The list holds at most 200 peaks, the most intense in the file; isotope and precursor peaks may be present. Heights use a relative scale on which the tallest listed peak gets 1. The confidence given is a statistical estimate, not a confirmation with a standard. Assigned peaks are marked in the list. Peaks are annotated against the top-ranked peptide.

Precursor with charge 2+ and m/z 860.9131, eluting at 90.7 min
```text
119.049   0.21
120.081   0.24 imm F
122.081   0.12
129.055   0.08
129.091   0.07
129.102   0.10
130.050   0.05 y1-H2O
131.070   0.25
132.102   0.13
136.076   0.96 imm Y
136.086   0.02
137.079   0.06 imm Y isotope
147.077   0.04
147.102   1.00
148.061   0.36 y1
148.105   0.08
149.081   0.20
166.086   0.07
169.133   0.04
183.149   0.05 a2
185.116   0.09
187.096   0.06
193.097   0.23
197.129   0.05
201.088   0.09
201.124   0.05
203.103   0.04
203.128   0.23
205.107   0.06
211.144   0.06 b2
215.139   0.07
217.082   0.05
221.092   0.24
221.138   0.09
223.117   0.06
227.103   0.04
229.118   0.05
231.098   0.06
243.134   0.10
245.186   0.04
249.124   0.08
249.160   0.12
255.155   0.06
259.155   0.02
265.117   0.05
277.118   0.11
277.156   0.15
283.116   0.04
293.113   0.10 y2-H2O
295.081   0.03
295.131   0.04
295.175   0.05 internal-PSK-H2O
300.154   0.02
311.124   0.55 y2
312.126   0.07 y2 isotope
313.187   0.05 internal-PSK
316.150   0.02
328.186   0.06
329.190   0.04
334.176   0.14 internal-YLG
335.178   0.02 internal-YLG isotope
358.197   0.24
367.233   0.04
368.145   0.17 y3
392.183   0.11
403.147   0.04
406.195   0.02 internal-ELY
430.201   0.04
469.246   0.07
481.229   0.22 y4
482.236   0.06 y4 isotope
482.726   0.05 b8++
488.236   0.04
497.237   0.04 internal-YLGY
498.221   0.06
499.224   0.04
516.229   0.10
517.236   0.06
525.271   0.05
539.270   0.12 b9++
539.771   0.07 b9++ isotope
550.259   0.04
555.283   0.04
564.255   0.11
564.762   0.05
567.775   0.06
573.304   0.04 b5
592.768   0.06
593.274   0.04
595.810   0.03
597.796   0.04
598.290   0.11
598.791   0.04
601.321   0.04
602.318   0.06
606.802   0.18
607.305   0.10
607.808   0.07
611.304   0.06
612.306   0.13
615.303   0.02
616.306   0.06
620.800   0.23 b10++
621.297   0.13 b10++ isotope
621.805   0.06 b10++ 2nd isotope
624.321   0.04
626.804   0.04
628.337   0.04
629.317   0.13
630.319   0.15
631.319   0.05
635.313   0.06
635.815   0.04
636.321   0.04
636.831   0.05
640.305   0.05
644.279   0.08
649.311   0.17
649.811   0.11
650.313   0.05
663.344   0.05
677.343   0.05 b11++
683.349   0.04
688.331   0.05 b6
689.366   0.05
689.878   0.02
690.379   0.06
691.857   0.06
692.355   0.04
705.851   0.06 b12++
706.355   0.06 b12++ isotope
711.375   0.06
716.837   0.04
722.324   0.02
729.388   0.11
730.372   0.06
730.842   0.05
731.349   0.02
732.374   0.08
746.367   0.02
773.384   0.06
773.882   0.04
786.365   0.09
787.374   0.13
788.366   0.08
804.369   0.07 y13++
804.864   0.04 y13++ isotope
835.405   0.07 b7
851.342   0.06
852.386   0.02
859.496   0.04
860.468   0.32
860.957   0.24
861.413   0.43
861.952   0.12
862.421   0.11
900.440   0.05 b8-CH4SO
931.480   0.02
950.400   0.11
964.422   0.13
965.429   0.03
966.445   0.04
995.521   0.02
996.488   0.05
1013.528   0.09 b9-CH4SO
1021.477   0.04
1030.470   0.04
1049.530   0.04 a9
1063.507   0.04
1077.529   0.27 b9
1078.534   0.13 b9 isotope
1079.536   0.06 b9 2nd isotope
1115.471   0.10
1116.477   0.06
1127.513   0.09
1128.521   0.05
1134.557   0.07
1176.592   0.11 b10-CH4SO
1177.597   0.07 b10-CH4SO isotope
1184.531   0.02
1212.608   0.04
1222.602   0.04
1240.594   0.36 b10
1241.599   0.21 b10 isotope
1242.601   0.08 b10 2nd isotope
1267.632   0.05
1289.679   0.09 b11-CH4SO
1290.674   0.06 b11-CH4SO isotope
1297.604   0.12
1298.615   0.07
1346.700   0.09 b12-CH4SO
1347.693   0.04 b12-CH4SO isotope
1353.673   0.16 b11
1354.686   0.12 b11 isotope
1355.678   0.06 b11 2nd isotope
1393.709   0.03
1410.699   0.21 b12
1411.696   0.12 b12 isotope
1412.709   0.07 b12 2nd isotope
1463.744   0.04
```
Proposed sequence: IPSKM(ox)DFELYLGYE - 99%
Modified residues: oxidation on M5
Monoisotopic mass: 1719.8066 Da
Matched intensity: 36%
Bonds covered: 11 of 13
Source protein: Serotransferrin (TF, Q29443)
Residues: 328-341

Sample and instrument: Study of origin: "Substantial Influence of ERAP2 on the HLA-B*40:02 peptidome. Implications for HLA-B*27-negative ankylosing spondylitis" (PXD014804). Material from Homo sapiens was analysed. Conditions of this sample: strain: HMy2.C1R transfected with HLA-B*40:02; material: B lymphoblastoid cells; extract: HLA class I-bound peptides (W6/32 immunoaffinity, acid elution). Data were acquired on peptides that had not been treated with a protease. The instrument was Q Exactive, and the fragmentation method was HCD.